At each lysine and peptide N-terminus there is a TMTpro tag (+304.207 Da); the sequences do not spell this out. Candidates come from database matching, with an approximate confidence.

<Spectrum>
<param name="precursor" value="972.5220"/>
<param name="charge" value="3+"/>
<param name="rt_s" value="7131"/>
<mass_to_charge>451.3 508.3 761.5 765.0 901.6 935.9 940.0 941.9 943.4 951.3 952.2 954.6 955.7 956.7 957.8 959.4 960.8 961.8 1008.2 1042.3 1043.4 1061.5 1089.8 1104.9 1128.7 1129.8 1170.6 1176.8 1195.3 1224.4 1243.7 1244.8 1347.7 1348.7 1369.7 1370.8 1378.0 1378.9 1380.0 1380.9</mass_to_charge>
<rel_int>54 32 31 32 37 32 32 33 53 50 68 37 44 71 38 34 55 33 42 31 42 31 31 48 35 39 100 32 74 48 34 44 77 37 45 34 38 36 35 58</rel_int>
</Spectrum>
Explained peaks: 451.3 y1 +K, 901.6 y5, 1369.7 y9, 951.3 b14²⁺, 1008.2 b15²⁺ +L, 1089.8 b16²⁺ +Y, 1176.8 b18²⁺ +SS, 1370.8 y9 iso1
Shortlist:
- SIFELWGHGQSPEELYSSLK - 0.90
Modified residues: only the fixed ones
Chemical formula: C122[13C]14H205N27[15N]4O39
Calculated mass: 2914.5362 Da
Intensity explained: 19%
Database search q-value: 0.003
Species: Homo sapiens
Measured neutral mass: 2914.544 Da
Order not fixed by the main ion series: S1-S11, P12-E14

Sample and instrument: Sample: Homo sapiens. Sample details: strain: HEK293T; material: cultured cells; extract: AHA-labelled newly synthesized proteins, streptavidin enrichment. Digestion of the proteins employed trypsin. Instrument = Orbitrap Fusion Lumos; fragmentation = CID. Fragment masses are of low resolution, good to about 0.5 m/z.